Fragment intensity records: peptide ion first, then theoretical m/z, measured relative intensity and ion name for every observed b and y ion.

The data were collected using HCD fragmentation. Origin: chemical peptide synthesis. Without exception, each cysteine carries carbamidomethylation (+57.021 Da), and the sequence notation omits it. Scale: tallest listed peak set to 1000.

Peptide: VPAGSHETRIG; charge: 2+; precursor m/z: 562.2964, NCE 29
(197.1284 52) <b2>
(268.1656 25) <b3>
(325.1870 11) <b4>
(345.2245 7) <y3>
(356.6905 13) <y6++>
(400.2065 12) <y7++>
(412.2191 9) <b5>
(428.7172 54) <y8++>
(446.2722 49) <y4>
(464.2358 89) <y9++>
(468.2383 27) <b9++>
(512.7621 1000) <y10++>
(524.7803 25) <b10++>
(549.2780 10) <b6>
(575.3148 36) <y5>
(678.3206 19) <b7>
(712.3737 63) <y6>
(799.4057 21) <y7>
(856.4272 76) <y8>
(927.4643 170) <y9>
(1024.5171 50) <y10>

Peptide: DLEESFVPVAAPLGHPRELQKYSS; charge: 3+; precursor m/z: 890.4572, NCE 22
(229.1183 61) <b2>
(358.1609 53) <b3>
(487.2035 55) <b4>
(554.2933 24) <y9++>
(574.2355 57) <b5>
(721.3039 63) <b6>
(725.3828 33) <y6>
(756.4019 32) <y13++>
(820.3723 113) <b7>
(827.4390 22) <y15++>
(925.4996 1000) <y17++>
(975.0338 185) <y18++>
(1048.5680 133) <y19++>
(1092.0840 132) <y20++>
(1156.6053 75) <y21++>
(1157.6132 50) <b21++>

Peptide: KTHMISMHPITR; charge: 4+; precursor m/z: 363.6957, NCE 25
(175.1190 56) <y1>
(184.1080 16) <b3++>
(230.1499 7) <b2>
(243.6554 1000) <y4++>
(249.6283 9) <b4++>
(276.1666 243) <y2>
(306.1703 4) <b5++>
(312.1848 222) <y5++>
(322.8264 5) <b8+++>
(349.6863 16) <b6++>
(362.5247 17) <y9+++>
(367.2088 92) <b3>
(377.7051 45) <y6++>
(389.2507 318) <y3>
(408.2110 60) <y10+++>
(415.2066 11) <b7++>
(421.2211 416) <y7++>
(426.5546 4) <b11+++>
(441.8935 217) <y11+++>
(477.7631 236) <y8++>
(483.7361 30) <b8++>
(486.3035 902) <y4>
(498.2493 34) <b4>
(543.2833 108) <y9++>
(611.3334 4) <b5>
(623.3624 103) <y5>
(698.3654 15) <b6>
(754.4028 32) <y6>
(829.4059 33) <b7>
(841.4349 57) <y7>
(954.5189 5) <y8>

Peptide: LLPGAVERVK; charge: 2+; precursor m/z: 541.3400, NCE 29
(147.1128 50) <y1>
(227.1754 44) <b2>
(246.1812 22) <y2>
(324.2282 5) <b3>
(379.7296 6) <y7++>
(402.2823 5) <y3>
(428.2560 1000) <y8++>
(484.7980 26) <y9++>
(531.3250 16) <y4>
(630.3933 24) <y5>
(701.4304 23) <y6>
(758.4519 62) <y7>
(855.5047 195) <y8>

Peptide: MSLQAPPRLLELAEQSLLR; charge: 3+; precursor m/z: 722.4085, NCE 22
(175.1190 30) <y1>
(219.0798 40) <b2>
(288.2030 30) <y2>
(308.6925 5) <y5++>
(332.1638 30) <b3>
(373.2138 5) <y6++>
(401.2871 11) <y3>
(408.7323 11) <y7++>
(441.2367 6) <b8++>
(460.2224 90) <b4>
(465.2744 20) <y8++>
(488.3191 44) <y4>
(497.7787 18) <b9++>
(529.7957 9) <y9++>
(531.2595 131) <b5>
(554.3208 37) <b10++>
(616.3777 54) <y5>
(618.8421 86) <b11++>
(628.3123 7) <b6>
(675.3841 93) <b12++>
(710.9027 77) <b13++>
(745.4203 119) <y6>
(769.4567 34) <y13++>
(775.4240 40) <b14++>
(816.4574 93) <y7>
(817.9830 1000) <y14++>
(839.4532 30) <b15++>
(853.5016 610) <y15++>
(882.9693 22) <b16++>
(917.5309 354) <y16++>
(929.5414 41) <y8>
(939.5113 13) <b17++>
(974.0729 94) <y17++>
(996.0533 23) <b18++>
(1017.5889 96) <y18++>
(1058.5841 40) <y9>
(1107.6343 13) <b10>
(1236.6769 18) <b11>
(1349.7610 7) <b12>
(1420.7981 6) <b13>

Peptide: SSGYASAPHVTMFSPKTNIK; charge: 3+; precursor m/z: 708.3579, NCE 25
(147.1128 25) <y1>
(175.0713 162) <b2>
(232.0928 115) <b3>
(260.1969 7) <y2>
(350.7213 18) <y6++>
(374.2398 10) <y3>
(394.2372 17) <y7++>
(395.1561 173) <b4>
(466.1932 149) <b5>
(467.7715 7) <y8++>
(475.2875 12) <y4>
(529.7487 6) <b11++>
(533.2917 9) <y9++>
(553.2253 30) <b6>
(583.8156 15) <y10++>
(595.2690 5) <b12++>
(624.2624 45) <b7>
(633.3497 11) <y11++>
(700.4352 55) <y6>
(701.8792 47) <y12++>
(750.4056 672) <y13++>
(785.9241 258) <y14++>
(787.4672 22) <y7>
(829.4402 861) <y15++>
(858.3741 5) <b9>
(864.9587 1000) <y16++>
(932.4384 6) <b18++>
(934.5356 37) <y8>
(946.4904 132) <y17++>
(957.4424 5) <b10>
(975.0011 339) <y18++>
(988.9803 9) <b19++>
(1018.5172 21) <y19++>
(1058.4901 5) <b11>
(1065.5762 15) <y9>
(1166.6238 68) <y10>
(1189.5306 5) <b12>
(1265.6923 25) <y11>
(1402.7511 7) <y12>
(1423.6311 4) <b14>
(1499.8040 8) <y13>

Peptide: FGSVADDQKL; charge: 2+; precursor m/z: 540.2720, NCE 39
(132.1019 73) <y1>
(205.0972 1000) <b2>
(260.1969 550) <y2>
(292.1292 472) <b3>
(388.2554 181) <y3>
(391.1976 16) <b4>
(503.2824 160) <y4>
(577.2617 23) <b6>
(618.3093 158) <y5>
(689.3464 381) <y6>
(788.4149 66) <y7>
(875.4469 84) <y8>
(932.4683 121) <y9>

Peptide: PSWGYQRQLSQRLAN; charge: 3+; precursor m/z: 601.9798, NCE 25
(133.0608 261) <y1>
(159.0946 83) <imm(W)>
(185.0921 224) <b2>
(204.0979 38) <y2>
(371.1714 42) <b3>
(558.7829 56) <b9++>
(607.3416 52) <y10++>
(688.3737 66) <y6>
(688.8733 134) <y11++>
(717.3840 528) <y12++>
(744.3787 37) <b12++>
(810.4237 1000) <y13++>
(853.9397 843) <y14++>

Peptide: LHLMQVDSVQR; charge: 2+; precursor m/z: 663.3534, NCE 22
(175.1190 51) <y1>
(251.1503 817) <b2>
(303.1775 37) <y2>
(364.2343 504) <b3>
(402.2459 14) <y3>
(489.2780 161) <y4>
(495.2748 121) <b4>
(538.2819 19) <y9++>
(604.3049 151) <y5>
(606.8113 543) <y10++>
(623.3334 132) <b5>
(703.3734 162) <y6>
(722.4018 113) <b6>
(831.4319 266) <y7>
(837.4287 108) <b7>
(962.4724 549) <y8>
(1023.5292 13) <b9>
(1075.5564 1000) <y9>
(1151.5878 35) <b10>

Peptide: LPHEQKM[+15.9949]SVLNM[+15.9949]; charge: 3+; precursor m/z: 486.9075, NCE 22
(166.0532 1000) <y1>
(211.1441 128) <b2>
(280.0962 471) <y2>
(348.2030 47) <b3>
(367.2032 52) <b6++>
(393.1802 124) <y3>
(440.7209 33) <b7++>
(477.2456 69) <b4>
(484.2369 82) <b8++>
(491.7384 13) <y8++>
(533.7711 528) <b9++>
(590.3132 792) <b10++>
(605.3042 51) <b5>
(647.3347 991) <b11++>
(673.3156 124) <y11++>
(733.3992 39) <b6>
(1066.5350 10) <b9>

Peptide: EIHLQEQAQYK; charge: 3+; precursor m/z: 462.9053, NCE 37
(147.1128 754) <y1>
(243.1339 75) <b2>
(310.1761 1000) <y2>
(311.1714 151) <b5++>
(380.1928 566) <b3>
(438.2347 120) <y3>
(493.2769 196) <b4>
(509.2718 643) <y4>
(637.3304 135) <y5>
(750.3781 115) <b6>
(766.3730 91) <y6>

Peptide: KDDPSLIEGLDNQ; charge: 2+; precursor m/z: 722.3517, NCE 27
(147.0764 471) <y1>
(244.1292 45) <b2>
(261.1194 321) <y2>
(359.1561 221) <b3>
(376.1463 208) <y3>
(385.2082 13) <b7++>
(449.7295 31) <b8++>
(478.2402 67) <b9++>
(489.2303 37) <y4>
(534.7822 38) <b10++>
(543.2409 111) <b5>
(546.2518 161) <y5>
(592.2957 33) <b11++>
(649.3171 62) <b12++>
(656.3250 536) <b6>
(675.2944 348) <y6>
(769.4091 1000) <b7>
(788.3785 159) <y7>
(898.4517 485) <b8>
(901.4625 13) <y8>
(955.4731 187) <b9>
(1068.5571 353) <b10>
(1085.5474 57) <y10>
(1183.5841 304) <b11>
(1297.6271 141) <b12>

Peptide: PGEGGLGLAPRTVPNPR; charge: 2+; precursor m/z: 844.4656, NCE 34
(155.0815 182) <b2>
(175.1190 421) <y1>
(272.1717 474) <y2>
(284.1241 208) <b3>
(341.1456 137) <b4>
(386.2146 102) <y3>
(483.2674 412) <y4>
(681.3566 140) <b8>
(683.3835 141) <y6>
(702.9072 1000) <y14++>
(752.3937 122) <b9>
(767.4285 134) <y15++>
(795.9391 110) <y16++>
(1177.6801 233) <y11>
(1205.6637 199) <b13>
(1416.7594 272) <b15>